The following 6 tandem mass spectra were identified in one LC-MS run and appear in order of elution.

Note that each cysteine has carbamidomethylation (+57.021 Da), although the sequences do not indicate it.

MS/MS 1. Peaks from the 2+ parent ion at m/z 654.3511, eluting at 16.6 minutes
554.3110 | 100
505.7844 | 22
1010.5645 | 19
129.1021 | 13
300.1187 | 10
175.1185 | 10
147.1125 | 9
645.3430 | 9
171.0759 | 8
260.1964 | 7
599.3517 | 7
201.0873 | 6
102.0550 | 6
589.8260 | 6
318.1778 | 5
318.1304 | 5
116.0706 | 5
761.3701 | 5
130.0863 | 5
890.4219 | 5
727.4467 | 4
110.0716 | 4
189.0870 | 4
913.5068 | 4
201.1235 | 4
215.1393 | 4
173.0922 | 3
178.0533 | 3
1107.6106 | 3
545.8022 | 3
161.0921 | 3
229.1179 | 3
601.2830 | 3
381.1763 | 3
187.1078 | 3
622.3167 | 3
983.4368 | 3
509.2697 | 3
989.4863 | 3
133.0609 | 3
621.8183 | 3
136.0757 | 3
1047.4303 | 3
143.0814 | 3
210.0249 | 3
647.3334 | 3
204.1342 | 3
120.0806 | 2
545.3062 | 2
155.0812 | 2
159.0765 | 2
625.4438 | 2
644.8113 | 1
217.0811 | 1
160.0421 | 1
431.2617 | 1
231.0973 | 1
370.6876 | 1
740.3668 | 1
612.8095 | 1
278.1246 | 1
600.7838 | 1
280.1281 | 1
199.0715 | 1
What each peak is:
554.3110  y10²⁺
505.7844  y9²⁺
1010.5645  y9
175.1185  y1
645.3430  parent-H2O²⁺
599.3517  y5
201.0873  b2
102.0550  a1
589.8260  y11²⁺
727.4467  y6
913.5068  y8
201.1235  int(EV-CO)
173.0922  a2
1107.6106  y10
545.8022  y10-NH3²⁺
229.1179  int(EV)
381.1763  int(PPGE)
509.2697  int(PPGEK)
545.3062  y10-H2O²⁺
155.0812  int(PG)
280.1281  b3-H2O
Candidate sequences:
#1 EAPPGEKPEVVR 0.99
Modified residues: none | Formula: C57H94N16O19 | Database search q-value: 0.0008 | Neutral mass: 1306.688 Da

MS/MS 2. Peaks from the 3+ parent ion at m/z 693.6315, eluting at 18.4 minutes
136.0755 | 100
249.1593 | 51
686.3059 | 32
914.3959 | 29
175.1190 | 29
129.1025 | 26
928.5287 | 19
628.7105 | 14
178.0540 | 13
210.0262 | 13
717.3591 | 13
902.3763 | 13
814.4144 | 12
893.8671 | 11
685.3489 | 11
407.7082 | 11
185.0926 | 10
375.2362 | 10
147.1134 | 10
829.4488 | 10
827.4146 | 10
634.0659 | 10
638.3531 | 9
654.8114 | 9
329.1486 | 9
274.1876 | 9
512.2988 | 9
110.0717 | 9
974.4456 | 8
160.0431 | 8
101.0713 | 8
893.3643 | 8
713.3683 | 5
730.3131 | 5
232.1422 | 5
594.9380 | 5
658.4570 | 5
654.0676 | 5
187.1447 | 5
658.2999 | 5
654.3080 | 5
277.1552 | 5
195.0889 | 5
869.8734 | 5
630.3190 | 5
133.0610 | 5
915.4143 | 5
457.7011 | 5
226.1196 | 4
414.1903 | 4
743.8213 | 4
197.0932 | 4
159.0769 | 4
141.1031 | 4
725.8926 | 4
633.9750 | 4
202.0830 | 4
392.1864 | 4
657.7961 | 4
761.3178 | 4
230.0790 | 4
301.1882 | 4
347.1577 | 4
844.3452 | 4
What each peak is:
136.0755  Y immonium
249.1593  a2
686.3059  y12²⁺
175.1190  y1
893.8671  y16-NH3²⁺ M+1
375.2362  y3
827.4146  y7
274.1876  y2
512.2988  y4
110.0717  H immonium
974.4456  y8
101.0713  Q immonium
893.3643  y16-NH3²⁺
713.3683  y6
658.2999  y11²⁺ M+1
654.3080  y12-CH4SO²⁺
277.1552  b2
743.8213  y13²⁺
202.0830  int(NS)
392.1864  b3
657.7961  y11²⁺
230.0790  int(DN)
Candidate sequences:
#1 LYDNSDGPDQM[Oxidation]NSNHTVR 0.99
Modified residues: oxidation on M11 | Formula: C83H127N27O34S | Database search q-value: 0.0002 | Neutral mass: 2077.873 Da

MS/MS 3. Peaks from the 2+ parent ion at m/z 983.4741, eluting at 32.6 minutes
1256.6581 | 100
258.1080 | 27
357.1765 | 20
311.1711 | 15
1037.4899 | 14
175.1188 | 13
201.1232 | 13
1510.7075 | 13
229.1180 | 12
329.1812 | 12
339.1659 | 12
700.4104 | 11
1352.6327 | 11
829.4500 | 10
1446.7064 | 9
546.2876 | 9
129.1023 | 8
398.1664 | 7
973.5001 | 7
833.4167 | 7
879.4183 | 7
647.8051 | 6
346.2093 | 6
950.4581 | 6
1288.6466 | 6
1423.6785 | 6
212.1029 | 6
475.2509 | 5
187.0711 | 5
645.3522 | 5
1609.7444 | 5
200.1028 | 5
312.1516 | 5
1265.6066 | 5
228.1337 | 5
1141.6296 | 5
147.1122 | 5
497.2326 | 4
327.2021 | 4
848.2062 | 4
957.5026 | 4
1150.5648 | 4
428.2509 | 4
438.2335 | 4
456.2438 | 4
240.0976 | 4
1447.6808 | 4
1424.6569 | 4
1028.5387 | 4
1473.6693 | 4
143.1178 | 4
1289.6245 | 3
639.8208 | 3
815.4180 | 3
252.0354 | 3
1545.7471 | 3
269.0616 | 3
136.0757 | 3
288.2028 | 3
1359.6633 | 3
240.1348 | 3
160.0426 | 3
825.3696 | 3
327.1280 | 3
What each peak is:
258.1080  b3
357.1765  b4
1037.4899  y10
1510.7075  y15
329.1812  y3-NH3
339.1659  b4-H2O
1352.6327  y13
1446.7064  y15-CH4SO
546.2876  y5
129.1023  y1-H2O
879.4183  y8
346.2093  y3
950.4581  y9
1423.6785  y14
475.2509  y4
187.0711  b2
645.3522  y6
1265.6066  y12
228.1337  int(GAV)
147.1122  y1
327.2021  int(GAVV)
1150.5648  y11
428.2509  a5
438.2335  b5-H2O
456.2438  b5
240.0976  b3-H2O
1473.6693  b16-H2O
1359.6633  y14-CH4SO
Candidate sequences:
#1 EGAVVSASDISASM[Oxidation]VAEAQK 0.99
Modified residues: oxidation on M14 | Formula: C80H136N22O33S | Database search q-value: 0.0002 | Neutral mass: 1964.934 Da

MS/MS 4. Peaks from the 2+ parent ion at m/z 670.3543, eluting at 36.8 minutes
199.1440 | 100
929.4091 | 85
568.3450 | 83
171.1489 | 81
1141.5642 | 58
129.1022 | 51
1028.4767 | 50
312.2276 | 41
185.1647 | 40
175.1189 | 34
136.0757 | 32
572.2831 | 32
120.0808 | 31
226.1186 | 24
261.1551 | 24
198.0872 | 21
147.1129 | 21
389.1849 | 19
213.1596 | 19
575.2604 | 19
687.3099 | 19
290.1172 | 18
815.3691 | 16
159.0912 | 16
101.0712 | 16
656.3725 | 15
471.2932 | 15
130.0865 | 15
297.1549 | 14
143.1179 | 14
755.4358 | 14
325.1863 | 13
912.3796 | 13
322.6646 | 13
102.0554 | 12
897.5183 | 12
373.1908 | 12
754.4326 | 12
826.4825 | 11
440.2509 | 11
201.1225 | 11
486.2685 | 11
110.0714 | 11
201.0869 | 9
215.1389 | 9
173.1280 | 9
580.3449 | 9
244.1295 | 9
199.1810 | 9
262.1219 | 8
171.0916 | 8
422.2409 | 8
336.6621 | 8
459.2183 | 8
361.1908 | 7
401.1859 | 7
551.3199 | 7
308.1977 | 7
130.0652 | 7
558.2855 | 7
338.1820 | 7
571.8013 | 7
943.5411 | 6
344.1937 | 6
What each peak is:
199.1440  b2
929.4091  y7
171.1489  a2
1141.5642  y9
1028.4767  y8
312.2276  b3
185.1647  int(VL-CO)
175.1189  y1
136.0757  Y immonium
572.2831  y4
120.0808  F immonium
213.1596  int(VL)
687.3099  y5
815.3691  y6
101.0712  Q immonium
912.3796  y7-NH3
338.1820  y2
Candidate sequences:
#1 VVLVNQDSFYR 0.99
Modified residues: none | Formula: C61H94N16O18 | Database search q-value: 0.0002 | Neutral mass: 1338.694 Da

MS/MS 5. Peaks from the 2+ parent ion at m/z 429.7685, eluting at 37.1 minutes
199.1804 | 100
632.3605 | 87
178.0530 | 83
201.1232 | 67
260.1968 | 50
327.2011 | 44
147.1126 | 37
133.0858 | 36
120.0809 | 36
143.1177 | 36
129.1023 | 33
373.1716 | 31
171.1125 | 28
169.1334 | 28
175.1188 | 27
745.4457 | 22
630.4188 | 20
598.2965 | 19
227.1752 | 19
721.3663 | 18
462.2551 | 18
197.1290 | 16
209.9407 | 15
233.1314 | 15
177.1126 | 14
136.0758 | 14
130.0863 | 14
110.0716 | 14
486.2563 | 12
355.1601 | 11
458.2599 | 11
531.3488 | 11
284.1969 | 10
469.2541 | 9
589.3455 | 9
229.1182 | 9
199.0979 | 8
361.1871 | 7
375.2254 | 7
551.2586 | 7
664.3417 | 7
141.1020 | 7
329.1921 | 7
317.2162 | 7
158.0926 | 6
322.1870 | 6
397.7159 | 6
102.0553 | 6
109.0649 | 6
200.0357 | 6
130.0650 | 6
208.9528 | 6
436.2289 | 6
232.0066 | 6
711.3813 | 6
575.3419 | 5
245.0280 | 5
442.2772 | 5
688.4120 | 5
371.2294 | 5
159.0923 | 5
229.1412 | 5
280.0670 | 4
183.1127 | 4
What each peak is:
199.1804  a2
632.3605  y6
260.1968  y2
147.1126  y1
129.1023  y1-H2O
373.1716  int(GISD)
745.4457  y7
227.1752  b2
462.2551  y4
130.0863  y1-NH3
284.1969  b3
375.2254  y3
575.3419  y5
371.2294  int(LGIS)
Candidate sequences:
#1 LLGISDIK 0.99
Modified residues: none | Formula: C39H71N9O12 | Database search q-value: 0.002 | Neutral mass: 857.522 Da

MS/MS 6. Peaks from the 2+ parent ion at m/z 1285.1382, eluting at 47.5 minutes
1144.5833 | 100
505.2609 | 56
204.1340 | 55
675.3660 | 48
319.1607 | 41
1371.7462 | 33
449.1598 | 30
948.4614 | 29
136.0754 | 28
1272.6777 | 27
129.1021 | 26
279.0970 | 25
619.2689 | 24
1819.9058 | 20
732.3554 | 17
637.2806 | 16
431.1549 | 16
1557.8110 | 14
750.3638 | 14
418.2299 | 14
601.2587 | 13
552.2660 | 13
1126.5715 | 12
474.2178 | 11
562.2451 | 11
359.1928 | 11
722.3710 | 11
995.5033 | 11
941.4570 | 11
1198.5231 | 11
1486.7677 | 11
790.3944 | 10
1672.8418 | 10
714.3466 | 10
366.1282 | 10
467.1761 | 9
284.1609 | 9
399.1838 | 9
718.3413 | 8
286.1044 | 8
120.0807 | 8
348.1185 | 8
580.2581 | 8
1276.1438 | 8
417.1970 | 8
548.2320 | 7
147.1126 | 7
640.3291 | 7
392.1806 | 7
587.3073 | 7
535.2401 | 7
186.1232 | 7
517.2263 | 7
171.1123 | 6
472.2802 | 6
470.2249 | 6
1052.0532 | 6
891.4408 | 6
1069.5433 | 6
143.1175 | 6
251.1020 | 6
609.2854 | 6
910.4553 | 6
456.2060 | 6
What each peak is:
1144.5833  y12
505.2609  y5
204.1340  y2
675.3660  y7
319.1607  y3
1371.7462  y14
948.4614  y10
136.0754  Y immonium
1272.6777  y13
129.1021  y1-H2O
279.0970  b2
619.2689  b6-H2O
1819.9058  y18
732.3554  b7-H2O
637.2806  b6
1557.8110  y16
750.3638  b7
418.2299  y4
552.2660  a5
1126.5715  y12-H2O
562.2451  b5-H2O
359.1928  int(STLG)
722.3710  a7
995.5033  y20²⁺
1198.5231  b11
1486.7677  y15
790.3944  y8
1672.8418  y17
366.1282  b3
467.1761  b4
120.0807  F immonium
348.1185  b3-H2O
580.2581  b5
417.1970  int(DSTL)
147.1126  y1
186.1232  y2-H2O
171.1123  int(LG)
470.2249  int(PVGTD)
1052.0532  y21²⁺
891.4408  y9
143.1175  int(LG-CO)
251.1020  a2
609.2854  a6
910.4553  y18²⁺
Candidate sequences:
#1 YDSTLGIFDADVKPVGTDGISVDGK 0.99
Modified residues: none | Formula: C113H177N27O41 | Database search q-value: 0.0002 | Neutral mass: 2568.262 Da

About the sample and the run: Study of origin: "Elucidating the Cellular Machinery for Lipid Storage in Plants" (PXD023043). Organism: Nicotiana benthamiana. Conditions of this sample: material: leaf GFP affinity capture eluate; extract: GFP-Trap pull-down, in-gel trypsin digest. The enzyme used for digestion was trypsin. For these measurements the instrument was Q Exactive.